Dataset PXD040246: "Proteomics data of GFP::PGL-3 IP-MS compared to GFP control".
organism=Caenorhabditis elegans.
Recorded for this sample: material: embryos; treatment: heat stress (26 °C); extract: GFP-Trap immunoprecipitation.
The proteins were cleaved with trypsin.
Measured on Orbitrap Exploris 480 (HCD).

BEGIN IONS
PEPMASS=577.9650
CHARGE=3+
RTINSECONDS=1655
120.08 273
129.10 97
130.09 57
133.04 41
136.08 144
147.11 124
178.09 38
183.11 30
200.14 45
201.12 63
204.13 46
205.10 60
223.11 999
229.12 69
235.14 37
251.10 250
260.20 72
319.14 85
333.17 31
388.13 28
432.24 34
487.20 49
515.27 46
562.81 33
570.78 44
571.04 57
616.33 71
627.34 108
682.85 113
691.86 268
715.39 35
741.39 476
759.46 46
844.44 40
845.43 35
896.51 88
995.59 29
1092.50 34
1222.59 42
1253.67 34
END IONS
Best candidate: SYVEEEVHKEEIIK
Assignment confidence: very high, 99%
Molecular formula: C77H122N18O27; Calculated monoisotopic mass: 1730.8727 Da; Mass error: +0.3 ppm; Backbone bonds with an ion: 9 of 13; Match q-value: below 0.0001; Order not fixed by the main ion series: S1-Y2, K9-I12
Ion assignments:
a2	223.11
y12^2+	741.39
y11^2+	691.86
b2	251.10
Imm-Y	136.08
y1	147.11
y11-H2O^2+	682.85
y10^2+	627.34
y1-H2O	129.10
y7	896.51
y2	260.20
int VE	229.12
int VE-CO	201.12
y1-NH3	130.09
int VEEE	487.20
y6	759.46
y10	1253.67
y9^2+	562.81
y8	995.59
int EEE	388.13